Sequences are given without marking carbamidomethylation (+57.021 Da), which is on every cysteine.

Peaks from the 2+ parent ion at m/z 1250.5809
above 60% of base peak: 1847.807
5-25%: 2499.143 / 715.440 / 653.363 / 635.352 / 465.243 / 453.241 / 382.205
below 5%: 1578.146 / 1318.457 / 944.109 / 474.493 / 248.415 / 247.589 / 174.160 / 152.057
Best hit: APGVQTVPSSDEEEEDDELQVVK, tentative, 60%
Observed mass: 2499.147 Da
Annotated peaks: 1847.807 is y16, 635.352 is b7-H2O, 653.363 is b7, 715.440 is y6, 453.241 is b5

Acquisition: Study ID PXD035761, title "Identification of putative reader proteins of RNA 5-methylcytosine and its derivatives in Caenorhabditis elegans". Taxon: Caenorhabditis elegans. The sample: material: whole worm lysate, RNA bait pulldown; time: gravid adult; medium: NGM plates with E. coli HB101. Enzyme: trypsin. Mass spectrometer: Q Exactive. These are deconvoluted peaks, so an ion of higher charge, the precursor included, can appear at its 1+ m/z.